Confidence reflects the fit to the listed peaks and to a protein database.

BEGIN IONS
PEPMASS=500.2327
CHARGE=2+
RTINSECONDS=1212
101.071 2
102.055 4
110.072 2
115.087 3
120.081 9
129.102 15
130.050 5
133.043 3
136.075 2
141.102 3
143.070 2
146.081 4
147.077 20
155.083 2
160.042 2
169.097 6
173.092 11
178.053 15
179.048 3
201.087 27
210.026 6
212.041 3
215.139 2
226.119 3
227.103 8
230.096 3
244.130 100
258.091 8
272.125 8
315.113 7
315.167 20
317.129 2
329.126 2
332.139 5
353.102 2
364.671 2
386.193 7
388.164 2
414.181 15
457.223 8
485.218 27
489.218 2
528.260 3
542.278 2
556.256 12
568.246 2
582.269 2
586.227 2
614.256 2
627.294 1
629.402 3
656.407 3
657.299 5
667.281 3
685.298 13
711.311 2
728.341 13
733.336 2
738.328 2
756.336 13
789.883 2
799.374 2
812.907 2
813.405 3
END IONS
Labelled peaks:
101.071 immonium Q
102.055 immonium E
130.050 y1-NH3
133.043 immonium C(cam)
141.102 internal AP-CO
147.077 y1
169.097 internal AP
173.092 a2
201.087 b2
226.119 y2-H2O
227.103 y2-NH3
230.096 internal PC[+57.0215]-CO
244.130 y2
258.091 internal PC[+57.0215]
272.125 b3
315.113 internal PC[+57.0215]G
315.167 y3
317.129 internal C[+57.0215]GV
329.126 internal APC[+57.0215]
388.164 internal C[+57.0215]GVA
414.181 internal PC[+57.0215]GV
485.218 internal PC[+57.0215]GVA
582.269 internal PC[+57.0215]GVAP
586.227 b6
614.256 y6-NH3
657.299 a7
685.298 b7
711.311 y7-NH3
728.341 y7
738.328 b8-H2O
756.336 b8
799.374 y8
Peptide: AEAPC[+57.0215]GVAPQ
Confidence: 99%
Formula: C41H66N12O15S | Monoisotopic mass: 998.4491 Da | Explained intensity: 72% | Bond coverage: 6 of 9 | Species: Homo sapiens | Observed mass: 998.451 Da | Order taken from the database: A1-E2, P4-G6

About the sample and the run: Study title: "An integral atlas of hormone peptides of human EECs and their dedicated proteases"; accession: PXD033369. Material from Homo sapiens was analysed. Protease treatment was omitted before the peptides were measured. Recorded on Orbitrap Exploris 480.